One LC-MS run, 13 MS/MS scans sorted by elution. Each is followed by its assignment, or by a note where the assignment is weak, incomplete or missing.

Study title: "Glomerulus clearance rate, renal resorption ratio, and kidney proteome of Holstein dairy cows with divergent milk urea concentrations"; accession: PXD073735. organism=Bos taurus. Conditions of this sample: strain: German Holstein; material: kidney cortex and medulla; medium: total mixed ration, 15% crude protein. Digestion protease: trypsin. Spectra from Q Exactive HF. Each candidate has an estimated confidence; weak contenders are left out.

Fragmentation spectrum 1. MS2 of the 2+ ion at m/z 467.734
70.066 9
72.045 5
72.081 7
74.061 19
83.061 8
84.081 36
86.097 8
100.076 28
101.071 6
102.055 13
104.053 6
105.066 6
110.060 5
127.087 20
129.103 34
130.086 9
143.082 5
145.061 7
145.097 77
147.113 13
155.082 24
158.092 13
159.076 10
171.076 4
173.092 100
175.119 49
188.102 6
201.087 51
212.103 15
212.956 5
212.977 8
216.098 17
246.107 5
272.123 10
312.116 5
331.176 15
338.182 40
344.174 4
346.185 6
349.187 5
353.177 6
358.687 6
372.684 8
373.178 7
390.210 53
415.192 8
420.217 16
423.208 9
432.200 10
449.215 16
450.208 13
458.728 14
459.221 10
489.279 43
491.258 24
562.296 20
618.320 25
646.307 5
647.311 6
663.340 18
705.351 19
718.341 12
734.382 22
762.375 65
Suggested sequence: AEATAASTGR
Confidence: secure
Mods: none
Assignments:
imm T 74.06
imm E 102.06
y1-NH3 158.09
a2 173.09
y1 175.12
b2 201.09
int(STG) 246.11
b3 272.12
y8-H2O++ 358.69
b4 373.18
y4 420.22
y9-H2O++ 423.21
parent-H2O++ 458.73
parent-NH3++ 459.22
y5 491.26
y6 562.30
y7-NH3 646.31
y7 663.34
y8 734.38

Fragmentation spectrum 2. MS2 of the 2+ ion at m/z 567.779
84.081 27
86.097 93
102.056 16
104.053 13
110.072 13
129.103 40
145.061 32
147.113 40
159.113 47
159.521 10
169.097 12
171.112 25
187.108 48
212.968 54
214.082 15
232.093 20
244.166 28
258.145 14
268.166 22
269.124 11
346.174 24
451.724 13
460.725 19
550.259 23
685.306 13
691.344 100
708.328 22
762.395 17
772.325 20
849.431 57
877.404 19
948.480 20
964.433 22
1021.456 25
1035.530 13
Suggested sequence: LGSGEPSC[+71.0371]SVK
Confidence: secure
Mods: propionamide on C8
Assignments:
imm K-NH3 84.08
imm L/I 86.10
imm E 102.06
y1-H2O 129.10
y1 147.11
b2 171.11
b3 258.15
y6++ 346.17
y6 691.34
y8 877.40
y9 964.43
y10 1021.46

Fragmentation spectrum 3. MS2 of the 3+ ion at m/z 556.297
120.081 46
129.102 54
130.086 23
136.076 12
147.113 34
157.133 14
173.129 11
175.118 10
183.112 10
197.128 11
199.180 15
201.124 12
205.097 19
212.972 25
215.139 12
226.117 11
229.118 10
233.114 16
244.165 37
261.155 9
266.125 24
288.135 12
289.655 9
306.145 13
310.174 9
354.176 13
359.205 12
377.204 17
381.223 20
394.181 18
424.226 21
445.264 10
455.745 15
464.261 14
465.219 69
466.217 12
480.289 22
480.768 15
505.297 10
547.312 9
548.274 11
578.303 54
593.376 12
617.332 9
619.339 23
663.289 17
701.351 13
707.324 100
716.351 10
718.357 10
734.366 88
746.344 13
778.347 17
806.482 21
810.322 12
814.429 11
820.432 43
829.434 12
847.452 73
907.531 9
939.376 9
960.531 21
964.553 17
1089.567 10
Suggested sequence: HQQALEILDNKTEK
Confidence: secure
Mods: none
Assignments:
y1-H2O 129.10
y1-NH3 130.09
y1 147.11
b4++ 233.11
b2 266.13
b5++ 289.66
y5++ 310.17
b6++ 354.18
y3 377.20
b3 394.18
y7++ 424.23
b4 465.22
y8++ 480.77
y4 505.30
b5 578.30
y5 619.34
y6-H2O 716.35
y6 734.37
b7 820.43
y7-H2O 829.43
y7 847.45
y8 960.53
y9 1089.57
Apparently also in the isolation window: IDKLM[+15.9949]IEM[+15.9949]DGTENK [z=3] - b2 229.12, y2 261.16, b5 617.33, y6 663.29, y7 810.32, y8 939.38

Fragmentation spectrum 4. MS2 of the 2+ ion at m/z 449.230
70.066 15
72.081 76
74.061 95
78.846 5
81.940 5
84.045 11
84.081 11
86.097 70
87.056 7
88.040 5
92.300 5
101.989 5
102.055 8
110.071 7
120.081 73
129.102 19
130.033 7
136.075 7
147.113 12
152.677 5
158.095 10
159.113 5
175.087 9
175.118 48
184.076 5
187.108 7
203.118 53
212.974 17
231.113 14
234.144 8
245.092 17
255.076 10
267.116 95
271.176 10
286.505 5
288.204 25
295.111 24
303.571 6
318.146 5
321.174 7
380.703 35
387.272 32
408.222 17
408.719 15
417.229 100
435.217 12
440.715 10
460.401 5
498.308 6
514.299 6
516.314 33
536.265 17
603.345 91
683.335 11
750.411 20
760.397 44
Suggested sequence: M[+15.9949]FSEVLR
Confidence: secure
Mods: oxidation on M1
Assignments:
imm V 72.08
imm E-H2O 84.05
imm L/I 86.10
imm E 102.06
imm F 120.08
y1-NH3 158.10
y1 175.12
b2-CH4SO 231.11
a2 267.12
y2-NH3 271.18
y2 288.20
b2 295.11
b3-CH4SO 318.15
y3 387.27
parent-CH4SO++ 417.23
parent-NH3++ 440.72
y4-H2O 498.31
y4 516.31
y5 603.35
y6 750.41

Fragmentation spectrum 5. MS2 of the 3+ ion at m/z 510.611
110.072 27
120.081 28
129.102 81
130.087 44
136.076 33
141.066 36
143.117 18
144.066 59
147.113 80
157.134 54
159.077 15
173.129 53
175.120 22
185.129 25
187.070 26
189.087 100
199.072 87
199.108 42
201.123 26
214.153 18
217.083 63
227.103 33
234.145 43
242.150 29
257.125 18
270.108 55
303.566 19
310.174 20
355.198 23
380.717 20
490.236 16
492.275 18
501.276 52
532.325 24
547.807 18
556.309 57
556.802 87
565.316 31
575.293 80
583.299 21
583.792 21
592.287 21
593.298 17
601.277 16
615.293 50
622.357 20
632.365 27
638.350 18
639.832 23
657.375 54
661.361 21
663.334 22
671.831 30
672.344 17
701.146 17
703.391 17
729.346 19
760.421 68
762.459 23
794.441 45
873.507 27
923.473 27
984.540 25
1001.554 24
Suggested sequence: DTALQQLGAVEKEK
Confidence: secure
Mods: none
Assignments:
y1-H2O 129.10
y1-NH3 130.09
y1 147.11
int(AL-CO) 157.13
int(AL) 185.13
a2 189.09
b2-H2O 199.07
b2 217.08
int(LQ) 242.15
int(QQ) 257.13
b3-H2O 270.11
y7++ 380.72
y9-H2O++ 492.28
y10-H2O++ 556.31
y10-NH3++ 556.80
y10++ 565.32
y5 632.37
y12++ 657.38
y6 703.39
y7 760.42
y8 873.51
y9-NH3 984.54
y9 1001.55

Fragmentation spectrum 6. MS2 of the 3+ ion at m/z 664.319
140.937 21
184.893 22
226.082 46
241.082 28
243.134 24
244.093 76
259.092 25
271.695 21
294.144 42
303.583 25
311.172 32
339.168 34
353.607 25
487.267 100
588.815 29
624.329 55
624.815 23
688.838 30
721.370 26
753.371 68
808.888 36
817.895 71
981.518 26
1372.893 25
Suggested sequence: ENLEEEATVM[+15.9949]KDVPGWK
Confidence: probable
Mods: oxidation on M10
Assignments:
b2-H2O 226.08
int(EE-H2O) 241.08
int(LE) 243.13
b2 244.09
int(EE) 259.09
b3-H2O 339.17
y4 487.27
y10++ 588.82
y11++ 624.33
y13-CH4SO++ 721.37
y13++ 753.37
y14-H2O++ 808.89
y14++ 817.90

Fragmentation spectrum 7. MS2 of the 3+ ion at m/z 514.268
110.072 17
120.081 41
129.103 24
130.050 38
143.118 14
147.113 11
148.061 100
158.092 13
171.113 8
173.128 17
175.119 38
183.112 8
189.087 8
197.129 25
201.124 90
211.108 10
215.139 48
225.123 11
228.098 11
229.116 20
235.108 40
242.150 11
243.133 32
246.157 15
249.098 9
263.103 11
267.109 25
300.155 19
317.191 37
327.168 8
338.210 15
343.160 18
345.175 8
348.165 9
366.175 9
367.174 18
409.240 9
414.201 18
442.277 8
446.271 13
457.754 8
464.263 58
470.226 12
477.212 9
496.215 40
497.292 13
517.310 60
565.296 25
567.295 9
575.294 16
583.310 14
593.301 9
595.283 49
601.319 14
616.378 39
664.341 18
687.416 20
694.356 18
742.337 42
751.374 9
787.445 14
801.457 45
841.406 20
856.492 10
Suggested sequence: ELLSTGVVTQHEVE
Confidence: secure
Mods: none
Assignments:
imm H 110.07
y1-H2O 130.05
y1 148.06
a2 215.14
b2-H2O 225.12
y2-H2O 229.12
b2 243.13
b3-H2O 338.21
int(STGV) 345.18
int(HEV-H2O) 348.17
int(HEV) 366.18
int(TQH) 367.17
int(TQHE) 496.22
b11++ 583.31
b6 601.32
y6 742.34
y7 841.41

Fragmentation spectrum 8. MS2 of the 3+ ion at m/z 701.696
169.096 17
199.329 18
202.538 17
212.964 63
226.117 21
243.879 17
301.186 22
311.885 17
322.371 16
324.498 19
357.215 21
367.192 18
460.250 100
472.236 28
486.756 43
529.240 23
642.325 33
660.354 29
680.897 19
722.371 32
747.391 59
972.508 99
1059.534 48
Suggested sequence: GGTPAYLPSSLSPQSSLPTSR
Confidence: probable
Mods: none
Assignments:
int(PA) 169.10
int(PQ) 226.12
y4 460.25
int(PSSLS) 472.24
y9++ 486.76
b6-H2O 529.24
b7-H2O 642.33
y6 660.35
y14++ 722.37
y7 747.39
y9 972.51
y10 1059.53

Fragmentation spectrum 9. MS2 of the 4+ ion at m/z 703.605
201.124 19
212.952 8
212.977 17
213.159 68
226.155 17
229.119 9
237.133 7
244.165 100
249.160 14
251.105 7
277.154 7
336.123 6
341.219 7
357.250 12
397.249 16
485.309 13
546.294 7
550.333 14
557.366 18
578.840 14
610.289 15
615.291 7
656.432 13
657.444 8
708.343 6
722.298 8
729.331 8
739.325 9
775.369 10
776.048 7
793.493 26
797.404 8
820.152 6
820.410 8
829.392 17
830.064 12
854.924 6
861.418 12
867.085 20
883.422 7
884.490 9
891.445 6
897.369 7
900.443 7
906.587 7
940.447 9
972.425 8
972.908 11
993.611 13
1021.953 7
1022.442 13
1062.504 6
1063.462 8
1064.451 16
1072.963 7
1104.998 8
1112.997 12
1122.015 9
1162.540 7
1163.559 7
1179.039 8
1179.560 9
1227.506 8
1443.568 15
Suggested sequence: IVLYNSHNYGDYTDYSIHVTVLPK
Confidence: probable
Mods: none
Assignments:
b2 213.16
y2-H2O 226.16
y2 244.17
y3 357.25
y7++ 397.25
y5 557.37
y10++ 578.84
y6 656.43
y7 793.49
y21+++ 829.39
y22+++ 867.09
y9 993.61

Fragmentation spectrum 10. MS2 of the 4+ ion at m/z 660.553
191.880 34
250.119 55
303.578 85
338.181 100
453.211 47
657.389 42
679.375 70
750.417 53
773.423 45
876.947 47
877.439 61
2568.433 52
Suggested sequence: NYQFFIGENM[+15.9949]NPDGM[+15.9949]VALLDYR
Confidence: uncertain
Assignments:
a2 250.12
y2 338.18
y3 453.21
y5 679.38
y6 750.42

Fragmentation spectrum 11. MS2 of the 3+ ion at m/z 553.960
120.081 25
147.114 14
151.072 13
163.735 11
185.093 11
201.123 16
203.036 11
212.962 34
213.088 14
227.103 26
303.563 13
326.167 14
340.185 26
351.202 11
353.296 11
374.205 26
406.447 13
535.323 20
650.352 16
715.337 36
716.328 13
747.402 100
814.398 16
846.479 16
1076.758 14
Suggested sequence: EM[+15.9949]VPELVVPDLAGFK
Confidence: secure
Mods: oxidation on M2
Assignments:
imm F 120.08
y1 147.11
b2-CH4SO 213.09
int(PE) 227.10
int(PEL) 340.19
y3 351.20
y7++ 374.21
y5 535.32
y6 650.35
b6 715.34
y7 747.40
b7 814.40
y8 846.48

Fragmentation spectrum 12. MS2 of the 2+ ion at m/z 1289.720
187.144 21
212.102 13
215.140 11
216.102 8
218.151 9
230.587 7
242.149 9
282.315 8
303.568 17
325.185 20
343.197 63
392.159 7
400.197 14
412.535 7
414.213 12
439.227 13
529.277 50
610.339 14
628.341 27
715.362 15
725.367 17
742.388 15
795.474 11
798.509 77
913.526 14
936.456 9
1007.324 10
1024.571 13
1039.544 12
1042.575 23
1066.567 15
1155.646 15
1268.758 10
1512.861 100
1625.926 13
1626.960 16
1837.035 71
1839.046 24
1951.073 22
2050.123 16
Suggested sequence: TLQWVNPNLPFLLEDPVLSAIAK
Confidence: secure
Mods: none
Assignments:
a2 187.14
int(NP) 212.10
b2 215.14
y2 218.15
int(LQ) 242.15
b3-H2O 325.19
b3 343.20
int(WVN) 400.20
int(QWV) 414.21
int(NPNL) 439.23
b4 529.28
b5-H2O 610.34
b5 628.34
int(PFLLED) 715.36
b6-NH3 725.37
b6 742.39
y8 798.51
y9 913.53
b8-NH3 936.46
y10-H2O 1024.57
y10 1042.58
b9 1066.57
y11 1155.65
y12 1268.76
y14 1512.86
y15 1625.93
y17 1837.04
y18 1951.07
y19 2050.12

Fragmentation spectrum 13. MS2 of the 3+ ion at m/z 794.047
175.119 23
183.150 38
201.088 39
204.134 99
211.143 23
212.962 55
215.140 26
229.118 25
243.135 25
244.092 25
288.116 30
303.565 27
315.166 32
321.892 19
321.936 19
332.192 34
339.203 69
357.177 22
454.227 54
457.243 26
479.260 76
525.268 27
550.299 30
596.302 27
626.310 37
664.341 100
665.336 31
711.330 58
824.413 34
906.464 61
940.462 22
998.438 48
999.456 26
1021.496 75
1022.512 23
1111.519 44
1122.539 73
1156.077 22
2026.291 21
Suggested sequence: SAEPLQDAADLFTDLENAFQGK
Confidence: secure
Mods: none
Assignments:
int(PL-CO) 183.15
int(AE) 201.09
y2 204.13
int(PL) 211.14
int(LE-CO) 215.14
int(DL) 229.12
int(LE) 243.14
int(QD) 244.09
b3 288.12
y3-NH3 315.17
y3 332.19
int(PLQ) 339.20
int(LQD) 357.18
int(PLQD) 454.23
y4 479.26
int(PLQDA) 525.27
y5 550.30
int(PLQDAA) 596.30
b6 626.31
y6 664.34
y8 906.46
b10 998.44
y9 1021.50
b11 1111.52
y10 1122.54